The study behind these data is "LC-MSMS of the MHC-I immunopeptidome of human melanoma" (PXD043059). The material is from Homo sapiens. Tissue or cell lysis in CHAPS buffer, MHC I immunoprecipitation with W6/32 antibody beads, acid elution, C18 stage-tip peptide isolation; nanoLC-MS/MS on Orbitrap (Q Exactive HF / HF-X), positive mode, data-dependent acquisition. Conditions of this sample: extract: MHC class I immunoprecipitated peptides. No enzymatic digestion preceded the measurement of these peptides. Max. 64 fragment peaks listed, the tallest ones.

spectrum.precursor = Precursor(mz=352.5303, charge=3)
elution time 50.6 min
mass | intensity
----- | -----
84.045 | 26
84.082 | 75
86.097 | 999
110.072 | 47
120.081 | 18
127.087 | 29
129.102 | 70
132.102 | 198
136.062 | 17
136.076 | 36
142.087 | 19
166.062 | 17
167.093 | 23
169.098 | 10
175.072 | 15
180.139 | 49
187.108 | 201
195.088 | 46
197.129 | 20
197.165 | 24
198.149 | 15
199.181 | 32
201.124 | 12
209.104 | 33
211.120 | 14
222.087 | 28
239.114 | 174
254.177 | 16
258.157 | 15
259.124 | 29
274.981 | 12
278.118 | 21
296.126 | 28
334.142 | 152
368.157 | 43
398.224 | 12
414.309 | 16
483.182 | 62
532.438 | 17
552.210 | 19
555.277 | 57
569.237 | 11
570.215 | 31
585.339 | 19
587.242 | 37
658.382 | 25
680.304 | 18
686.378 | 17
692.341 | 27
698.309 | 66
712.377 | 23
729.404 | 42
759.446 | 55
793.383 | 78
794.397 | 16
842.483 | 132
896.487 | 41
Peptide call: THEDSKILL
Estimated probability: 0.99
PTMs: none
Precursor error: +3.0 ppm
Matched intensity: 55%
Bond coverage: 6 of 8
Protein's organism: Homo sapiens
Residues whose order the peaks leave open: T1-H2
Peak annotations: y1 132.102; b2 239.114; b3 368.157; b4 483.182; b5 570.215; b6 698.309; b5-18 552.210; b6-18 680.304; b7-18 793.383; a2 211.120; imm. E-18 84.045; imm. K-17 84.082; imm. L/I 86.097; imm. H 110.072